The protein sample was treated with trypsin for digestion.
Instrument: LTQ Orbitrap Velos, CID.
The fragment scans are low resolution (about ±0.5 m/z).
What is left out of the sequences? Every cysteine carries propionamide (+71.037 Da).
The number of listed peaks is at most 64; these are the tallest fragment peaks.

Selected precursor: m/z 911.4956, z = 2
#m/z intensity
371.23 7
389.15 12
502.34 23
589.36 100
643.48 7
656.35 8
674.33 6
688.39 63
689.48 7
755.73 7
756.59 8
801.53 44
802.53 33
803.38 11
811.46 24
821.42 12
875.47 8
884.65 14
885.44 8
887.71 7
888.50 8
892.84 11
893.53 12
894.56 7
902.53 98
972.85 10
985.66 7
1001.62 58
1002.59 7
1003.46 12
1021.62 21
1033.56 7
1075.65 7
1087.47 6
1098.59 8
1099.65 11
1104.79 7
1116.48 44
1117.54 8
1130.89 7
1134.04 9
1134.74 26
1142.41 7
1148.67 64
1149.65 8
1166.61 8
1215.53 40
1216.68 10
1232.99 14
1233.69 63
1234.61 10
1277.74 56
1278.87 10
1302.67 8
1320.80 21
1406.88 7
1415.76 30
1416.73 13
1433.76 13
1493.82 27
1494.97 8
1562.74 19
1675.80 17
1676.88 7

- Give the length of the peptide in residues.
  Peptide length = 16 residues.

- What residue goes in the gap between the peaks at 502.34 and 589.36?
  The step is 87.02; serine (S) has residue mass 87.03 and matches it.

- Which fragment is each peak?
  389.15  y3 +EIK
502.34  y4 +L
589.36  y5 +S
688.39  y6 +V
801.53  y7 +L
1001.62  y9 +VT
1148.67  y10 +F
1277.74  y11 +E
1406.88  y12 +E
1493.82  y13 +S
811.46  y14^2 +Q
674.33  b6
821.42  b7 +F
1021.62  b9 +VT
1233.69  b11 +LV
1320.80  b12 +S
1433.76  b13 +L
1562.74  b14 +E
1675.80  b15 +I
371.23  y3-H2O
884.65  y8-H2O
656.35  b6-H2O
1003.46  b9-H2O
1116.48  b10-H2O
1302.67  b12-H2O
1415.76  b13-H2O
689.48  y6 M+1
1002.59  y9 M+1
1149.65  y10 M+1
1234.61  b11 M+1
1278.87  y11 M+1
1494.97  y13 M+1
1676.88  b15 M+1

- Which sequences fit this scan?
  SLQSEEFVTLVSLEIK (confidence 0.99)

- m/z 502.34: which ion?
  The annotation at m/z 502.34 is y4, which stands for the last 4 residues (LEIK), charge 1+.

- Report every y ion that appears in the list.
  y3, y4, y5, y6, y7, y9, y10, y11, y12, y13 and y14.